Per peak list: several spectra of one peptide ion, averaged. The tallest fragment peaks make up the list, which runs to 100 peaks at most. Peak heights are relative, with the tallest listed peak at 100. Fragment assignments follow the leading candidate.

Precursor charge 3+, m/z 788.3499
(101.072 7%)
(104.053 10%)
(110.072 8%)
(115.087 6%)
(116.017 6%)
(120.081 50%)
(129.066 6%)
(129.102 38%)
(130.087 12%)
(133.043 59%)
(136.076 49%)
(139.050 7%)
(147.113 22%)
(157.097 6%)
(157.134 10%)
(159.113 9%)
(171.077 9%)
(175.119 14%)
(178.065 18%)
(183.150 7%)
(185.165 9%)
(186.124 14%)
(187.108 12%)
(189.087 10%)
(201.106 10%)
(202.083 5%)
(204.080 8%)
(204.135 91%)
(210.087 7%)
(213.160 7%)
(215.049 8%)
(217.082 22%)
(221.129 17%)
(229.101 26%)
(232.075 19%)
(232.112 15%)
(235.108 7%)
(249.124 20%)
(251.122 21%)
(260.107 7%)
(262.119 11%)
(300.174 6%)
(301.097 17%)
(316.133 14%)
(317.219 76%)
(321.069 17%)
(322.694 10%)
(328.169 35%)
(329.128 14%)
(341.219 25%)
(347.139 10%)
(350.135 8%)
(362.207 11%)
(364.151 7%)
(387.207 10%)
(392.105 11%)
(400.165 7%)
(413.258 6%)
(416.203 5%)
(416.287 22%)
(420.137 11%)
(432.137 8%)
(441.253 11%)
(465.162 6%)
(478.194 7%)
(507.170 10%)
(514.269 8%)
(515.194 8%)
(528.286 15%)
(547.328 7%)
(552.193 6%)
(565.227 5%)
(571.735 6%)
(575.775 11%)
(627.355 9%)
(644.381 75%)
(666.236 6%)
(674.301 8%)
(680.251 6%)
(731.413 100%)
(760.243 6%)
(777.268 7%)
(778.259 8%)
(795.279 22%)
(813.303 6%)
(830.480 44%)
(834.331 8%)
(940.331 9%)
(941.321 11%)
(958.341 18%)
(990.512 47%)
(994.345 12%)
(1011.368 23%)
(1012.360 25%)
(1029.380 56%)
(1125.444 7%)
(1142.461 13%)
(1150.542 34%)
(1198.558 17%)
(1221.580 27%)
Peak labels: 147.113 [y1] | 204.135 [y2] | 317.219 [y3] | 159.113 [y3 2+] | 416.287 [y4] | 547.328 [y5] | 644.381 [y6] | 322.694 [y6 2+] | 731.413 [y7] | 830.480 [y8] | 990.512 [y9] | 1150.542 [y10] | 575.775 [y10 2+] | 1221.580 [y11] | 217.082 [b2] | 364.151 [b3] | 478.194 [b4] | 565.227 [b5] | 680.251 [b6] | 795.279 [b7] | 958.341 [b8] | 1029.380 [b9] | 1142.461 [b10] | 129.102 [y1-H2O] | 130.087 [y1-NH3] | 186.124 [y2-H2O] | 187.108 [y2-NH3] | 627.355 [y6-NH3] | 777.268 [b7-H2O] | 778.259 [b7-NH3] | 940.331 [b8-H2O] | 941.321 [b8-NH3] | 1011.368 [b9-H2O] | 1012.360 [b9-NH3] | 1125.444 [b10-NH3] | 189.087 [a2] | 185.165 [int. VI-CO] | 201.106 [int. PM-CO] | 202.083 [int. NS] | 204.080 [int. AC[+57.0215]-CO] | 213.160 [int. VI] | 229.101 [int. PM] | 232.075 [int. AC[+57.0215]] | 232.112 [int. C[+57.0215]V-CO] | 235.108 [int. YA] | 260.107 [int. C[+57.0215]V] | 262.119 [int. FN] | 316.133 [int. SPM] | 321.069 [int. C[+57.0215]C[+57.0215]] | 328.169 [int. PMV] | 329.128 [int. C[+57.0215]VS-H2O] | 347.139 [int. C[+57.0215]VS] | 350.135 [int. DYA] | 392.105 [int. AC[+57.0215]C[+57.0215]] | 416.203 [int. AIAC[+57.0215]] | 420.137 [int. C[+57.0215]C[+57.0215]V] | 432.137 [int. NSDD] | 441.253 [int. PMVI] | 465.162 [int. DDYA] | 507.170 [int. C[+57.0215]C[+57.0215]VS] | 104.053 [imm(M)] | 120.081 [imm(F)] | 133.043 [imm(C(cam))] | 136.076 [imm(Y)]
Sequence: TDFNSDDYAIAC[+57.0215]C[+57.0215]VSPMVIGK
Reliability: 0.99
Modifications: carbamidomethylation on C12 and carbamidomethylation on C13
Intensity explained: 79%
Protein match: PFL-like enzyme TdcE (tdcE, P42632)
Protein positions: 412-432
Residues whose order the peaks leave open: T1-D2

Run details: The specimen is from Escherichia coli. Fragmentation: HCD.